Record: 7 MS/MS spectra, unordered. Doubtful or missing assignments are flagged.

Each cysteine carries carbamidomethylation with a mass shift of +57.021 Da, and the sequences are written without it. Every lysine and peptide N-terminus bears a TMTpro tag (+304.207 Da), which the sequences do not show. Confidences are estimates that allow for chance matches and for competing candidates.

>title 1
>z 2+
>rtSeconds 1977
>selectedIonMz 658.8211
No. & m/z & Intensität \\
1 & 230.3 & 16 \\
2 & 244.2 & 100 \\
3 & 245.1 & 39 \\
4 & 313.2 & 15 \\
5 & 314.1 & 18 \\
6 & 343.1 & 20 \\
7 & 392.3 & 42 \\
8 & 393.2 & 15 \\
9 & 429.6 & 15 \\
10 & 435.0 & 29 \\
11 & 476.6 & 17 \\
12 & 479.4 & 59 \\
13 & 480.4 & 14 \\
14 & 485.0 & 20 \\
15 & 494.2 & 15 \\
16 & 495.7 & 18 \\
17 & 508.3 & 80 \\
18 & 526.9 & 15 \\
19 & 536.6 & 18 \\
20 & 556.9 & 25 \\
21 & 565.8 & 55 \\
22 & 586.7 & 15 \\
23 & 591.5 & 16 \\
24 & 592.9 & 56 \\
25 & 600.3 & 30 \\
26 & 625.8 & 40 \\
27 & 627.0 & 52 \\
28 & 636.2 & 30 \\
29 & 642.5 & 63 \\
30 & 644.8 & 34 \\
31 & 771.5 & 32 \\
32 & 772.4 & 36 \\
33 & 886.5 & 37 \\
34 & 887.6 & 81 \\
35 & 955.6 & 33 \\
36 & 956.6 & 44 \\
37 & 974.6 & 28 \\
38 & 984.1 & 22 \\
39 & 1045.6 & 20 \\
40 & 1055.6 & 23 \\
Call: unknown

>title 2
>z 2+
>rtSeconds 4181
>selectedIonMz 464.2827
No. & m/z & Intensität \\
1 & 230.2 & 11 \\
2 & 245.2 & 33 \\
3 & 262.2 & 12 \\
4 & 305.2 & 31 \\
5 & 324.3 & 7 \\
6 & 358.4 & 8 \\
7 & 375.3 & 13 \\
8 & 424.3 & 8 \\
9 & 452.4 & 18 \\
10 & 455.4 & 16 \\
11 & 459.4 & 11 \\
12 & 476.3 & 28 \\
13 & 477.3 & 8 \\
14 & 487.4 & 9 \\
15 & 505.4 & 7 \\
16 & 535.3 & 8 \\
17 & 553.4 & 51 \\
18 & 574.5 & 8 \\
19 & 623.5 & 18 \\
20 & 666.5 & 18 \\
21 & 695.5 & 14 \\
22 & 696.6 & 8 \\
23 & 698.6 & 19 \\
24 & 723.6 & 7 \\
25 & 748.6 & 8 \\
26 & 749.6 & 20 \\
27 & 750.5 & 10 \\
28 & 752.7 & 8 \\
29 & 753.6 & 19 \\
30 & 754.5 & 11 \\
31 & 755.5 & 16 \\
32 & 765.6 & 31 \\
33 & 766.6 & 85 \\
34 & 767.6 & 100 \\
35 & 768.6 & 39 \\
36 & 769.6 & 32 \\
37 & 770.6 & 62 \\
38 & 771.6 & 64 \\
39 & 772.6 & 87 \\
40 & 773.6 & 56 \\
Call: none found

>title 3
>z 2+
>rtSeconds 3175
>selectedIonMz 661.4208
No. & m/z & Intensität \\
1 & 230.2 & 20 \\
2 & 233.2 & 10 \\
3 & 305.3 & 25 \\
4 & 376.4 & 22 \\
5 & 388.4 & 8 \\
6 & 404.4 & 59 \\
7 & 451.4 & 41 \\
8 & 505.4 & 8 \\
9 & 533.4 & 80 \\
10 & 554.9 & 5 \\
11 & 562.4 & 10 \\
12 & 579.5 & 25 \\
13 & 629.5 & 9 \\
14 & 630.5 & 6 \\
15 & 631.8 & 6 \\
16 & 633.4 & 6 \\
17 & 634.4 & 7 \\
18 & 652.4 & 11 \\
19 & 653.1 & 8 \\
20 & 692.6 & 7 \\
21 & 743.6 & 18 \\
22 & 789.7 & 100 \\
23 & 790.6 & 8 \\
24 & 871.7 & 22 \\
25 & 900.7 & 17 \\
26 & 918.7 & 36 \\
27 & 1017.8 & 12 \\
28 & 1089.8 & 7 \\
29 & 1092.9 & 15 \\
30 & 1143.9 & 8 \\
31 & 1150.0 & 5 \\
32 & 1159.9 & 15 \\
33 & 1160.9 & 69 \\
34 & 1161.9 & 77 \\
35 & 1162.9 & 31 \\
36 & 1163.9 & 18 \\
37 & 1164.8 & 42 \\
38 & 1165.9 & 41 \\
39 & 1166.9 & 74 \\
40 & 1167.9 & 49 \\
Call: no peptide assigned

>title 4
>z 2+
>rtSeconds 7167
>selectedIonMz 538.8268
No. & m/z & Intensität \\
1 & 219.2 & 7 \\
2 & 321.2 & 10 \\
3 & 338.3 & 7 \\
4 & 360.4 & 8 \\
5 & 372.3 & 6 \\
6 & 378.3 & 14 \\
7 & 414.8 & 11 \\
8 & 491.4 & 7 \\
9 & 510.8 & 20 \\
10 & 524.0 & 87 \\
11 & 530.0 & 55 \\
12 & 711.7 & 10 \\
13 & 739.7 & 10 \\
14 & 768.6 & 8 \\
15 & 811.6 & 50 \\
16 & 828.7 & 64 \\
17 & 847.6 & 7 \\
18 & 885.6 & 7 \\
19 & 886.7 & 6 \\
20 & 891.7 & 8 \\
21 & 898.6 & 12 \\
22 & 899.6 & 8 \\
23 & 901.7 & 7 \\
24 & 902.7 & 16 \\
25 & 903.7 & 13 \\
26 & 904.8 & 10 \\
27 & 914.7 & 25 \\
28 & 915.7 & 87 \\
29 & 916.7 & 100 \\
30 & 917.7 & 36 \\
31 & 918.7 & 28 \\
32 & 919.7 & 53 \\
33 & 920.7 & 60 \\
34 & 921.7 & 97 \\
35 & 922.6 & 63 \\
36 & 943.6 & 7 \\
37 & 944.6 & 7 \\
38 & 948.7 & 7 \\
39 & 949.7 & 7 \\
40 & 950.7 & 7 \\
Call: unidentified

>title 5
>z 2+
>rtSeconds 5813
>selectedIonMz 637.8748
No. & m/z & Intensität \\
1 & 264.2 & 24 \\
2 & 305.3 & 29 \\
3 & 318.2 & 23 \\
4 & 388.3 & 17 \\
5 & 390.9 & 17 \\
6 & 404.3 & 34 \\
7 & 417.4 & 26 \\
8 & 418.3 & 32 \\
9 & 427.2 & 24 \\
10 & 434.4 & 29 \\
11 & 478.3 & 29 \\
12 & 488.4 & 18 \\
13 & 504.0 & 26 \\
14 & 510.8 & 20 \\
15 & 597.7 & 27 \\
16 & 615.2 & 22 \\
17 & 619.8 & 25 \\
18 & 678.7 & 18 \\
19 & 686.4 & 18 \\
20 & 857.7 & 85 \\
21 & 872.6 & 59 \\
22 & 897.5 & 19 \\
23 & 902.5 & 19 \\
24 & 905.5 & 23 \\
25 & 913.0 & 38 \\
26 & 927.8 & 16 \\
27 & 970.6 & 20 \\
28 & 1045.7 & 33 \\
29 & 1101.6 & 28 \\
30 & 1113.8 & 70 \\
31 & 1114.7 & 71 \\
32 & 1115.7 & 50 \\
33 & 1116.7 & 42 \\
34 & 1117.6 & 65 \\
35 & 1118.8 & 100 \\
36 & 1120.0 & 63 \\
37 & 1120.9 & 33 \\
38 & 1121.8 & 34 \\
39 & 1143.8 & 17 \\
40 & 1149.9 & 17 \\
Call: LLFYATSR - 0.45
Ion assignments:
- y4-NH3, 417.4
- b1, 418.3
- y4, 434.4
- y5, 597.7
- b3, 678.7
- y7, 857.7
- b5, 913.0

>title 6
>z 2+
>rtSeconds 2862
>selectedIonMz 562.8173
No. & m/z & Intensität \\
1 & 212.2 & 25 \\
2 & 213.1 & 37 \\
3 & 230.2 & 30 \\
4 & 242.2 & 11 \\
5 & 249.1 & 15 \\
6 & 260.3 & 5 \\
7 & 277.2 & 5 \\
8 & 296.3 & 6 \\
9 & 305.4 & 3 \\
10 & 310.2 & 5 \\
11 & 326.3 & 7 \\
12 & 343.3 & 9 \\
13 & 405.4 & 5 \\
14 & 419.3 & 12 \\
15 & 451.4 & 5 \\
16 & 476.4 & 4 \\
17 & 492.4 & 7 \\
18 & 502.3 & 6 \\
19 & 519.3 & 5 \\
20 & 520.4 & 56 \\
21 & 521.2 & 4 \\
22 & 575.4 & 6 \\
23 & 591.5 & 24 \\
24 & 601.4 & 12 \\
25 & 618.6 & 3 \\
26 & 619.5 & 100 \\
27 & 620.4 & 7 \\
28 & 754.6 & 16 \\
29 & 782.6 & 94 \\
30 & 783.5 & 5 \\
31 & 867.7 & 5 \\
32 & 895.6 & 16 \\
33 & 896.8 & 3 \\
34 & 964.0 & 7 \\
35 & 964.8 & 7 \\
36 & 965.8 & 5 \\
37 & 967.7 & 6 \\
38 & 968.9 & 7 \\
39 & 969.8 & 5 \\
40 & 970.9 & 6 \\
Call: unassigned

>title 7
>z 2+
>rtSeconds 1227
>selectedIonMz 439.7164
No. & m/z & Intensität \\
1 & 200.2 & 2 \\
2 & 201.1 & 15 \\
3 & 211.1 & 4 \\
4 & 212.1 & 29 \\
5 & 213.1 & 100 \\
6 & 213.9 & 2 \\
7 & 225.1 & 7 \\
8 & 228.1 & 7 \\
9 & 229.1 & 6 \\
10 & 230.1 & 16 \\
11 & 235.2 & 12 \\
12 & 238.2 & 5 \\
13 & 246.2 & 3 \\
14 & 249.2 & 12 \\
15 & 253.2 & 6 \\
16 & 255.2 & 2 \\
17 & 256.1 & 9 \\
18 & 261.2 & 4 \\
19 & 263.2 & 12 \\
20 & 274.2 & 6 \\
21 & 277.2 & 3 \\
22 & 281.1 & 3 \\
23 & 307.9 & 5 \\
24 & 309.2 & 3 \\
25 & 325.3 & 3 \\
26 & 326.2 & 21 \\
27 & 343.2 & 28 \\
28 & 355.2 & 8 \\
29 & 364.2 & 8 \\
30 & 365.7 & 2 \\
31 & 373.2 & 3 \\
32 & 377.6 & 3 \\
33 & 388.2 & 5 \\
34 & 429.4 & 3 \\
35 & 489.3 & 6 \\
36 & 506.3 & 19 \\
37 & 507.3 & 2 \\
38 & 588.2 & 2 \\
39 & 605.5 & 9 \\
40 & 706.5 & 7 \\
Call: unknown

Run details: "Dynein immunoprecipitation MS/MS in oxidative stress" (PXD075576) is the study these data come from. Sample: Homo sapiens. Dynein immunoprecipitation; on-bead reduction, alkylation, trypsin digestion; TMTpro 18plex labelling, pooled, high-pH reverse-phase fractionation; nanoLC C18 on Orbitrap Eclipse with FAIMS (three compensation voltages), real-time search SPS-MS3 reporter quantification. Digest: trypsin. Mass spectrometer Orbitrap Eclipse, fragmentation HCD. Expect fragment mass errors of up to 0.5 m/z.